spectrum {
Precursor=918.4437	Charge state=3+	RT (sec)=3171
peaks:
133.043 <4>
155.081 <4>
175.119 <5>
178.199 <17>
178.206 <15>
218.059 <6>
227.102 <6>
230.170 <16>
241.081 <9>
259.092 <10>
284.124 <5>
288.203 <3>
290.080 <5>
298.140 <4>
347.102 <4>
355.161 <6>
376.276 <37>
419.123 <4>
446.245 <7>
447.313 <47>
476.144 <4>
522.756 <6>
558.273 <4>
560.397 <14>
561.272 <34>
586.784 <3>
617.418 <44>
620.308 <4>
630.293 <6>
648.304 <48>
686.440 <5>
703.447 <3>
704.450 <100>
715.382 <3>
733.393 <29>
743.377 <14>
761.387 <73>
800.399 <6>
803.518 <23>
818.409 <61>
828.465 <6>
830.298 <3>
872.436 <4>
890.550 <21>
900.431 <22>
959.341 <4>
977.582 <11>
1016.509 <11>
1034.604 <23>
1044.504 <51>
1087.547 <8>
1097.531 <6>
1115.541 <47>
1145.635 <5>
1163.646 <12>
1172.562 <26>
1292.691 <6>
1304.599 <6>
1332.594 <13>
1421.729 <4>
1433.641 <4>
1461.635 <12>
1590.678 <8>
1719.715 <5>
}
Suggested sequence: [+229.1629]-SEDSIGPEAGC[+57.0215]EEEGSSVSGLAK[+229.1629] - secure, 99%
Modified residues: a TMT 6/10/11-plex tag on the N-terminus, carbamidomethylation on C11 and a TMT 6/10/11-plex tag on K23
Mass error: -0.8 ppm
Intensity explained: 90%
Protein match: Clustered mitochondria protein homolog (Cluh, Q5SW19)
Location: 655-677
Order taken from the database: S1-E2, P7-E8
Peak identities:
imm. C(cam): 133.043
internal GP: 155.081
internal GC[+57.0215]: 218.059
internal PE: 227.102
cleaved tag: 230.170
internal EE-H2O: 241.081
internal EE: 259.092
internal GPE: 284.124
internal C[+57.0215]E: 290.080
internal PEA: 298.140
internal GC[+57.0215]E: 347.102
internal GPEA: 355.161
y1: 376.276
internal C[+57.0215]EE: 419.123
b2: 446.245
y2: 447.313
internal GC[+57.0215]EE: 476.144
y3: 560.397
b3: 561.272
y4: 617.418
a4: 620.308
b4-H2O: 630.293
b4: 648.304
y5-H2O: 686.440
y5: 704.450
a5: 733.393
b5-H2O: 743.377
b5: 761.387
b6-H2O: 800.399
y6: 803.518
b6: 818.409
y7: 890.550
y8: 977.582
a8: 1016.509
y9: 1034.604
b8: 1044.504
a9: 1087.547
b9-H2O: 1097.531
b9: 1115.541
y10-H2O: 1145.635
y10: 1163.646
b10: 1172.562
y11: 1292.691
a11: 1304.599
b11: 1332.594
y12: 1421.729
a12: 1433.641
b12: 1461.635
b13: 1590.678
b14: 1719.715

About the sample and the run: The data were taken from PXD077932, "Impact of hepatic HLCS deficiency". Taxon: Mus musculus. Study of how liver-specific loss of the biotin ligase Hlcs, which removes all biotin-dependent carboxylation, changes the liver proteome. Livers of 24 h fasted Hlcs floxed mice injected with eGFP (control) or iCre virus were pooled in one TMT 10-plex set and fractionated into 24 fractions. Sample details: run type: fraction series; material: liver; genotype: Hlcs floxed; time: 24 h fasted; tmt mix: eGFP-injected control and iCre-injected Hlcs liver knockout; fraction: 11. The protease used was trypsin. Instrument: Orbitrap Fusion Lumos; fragmentation: HCD.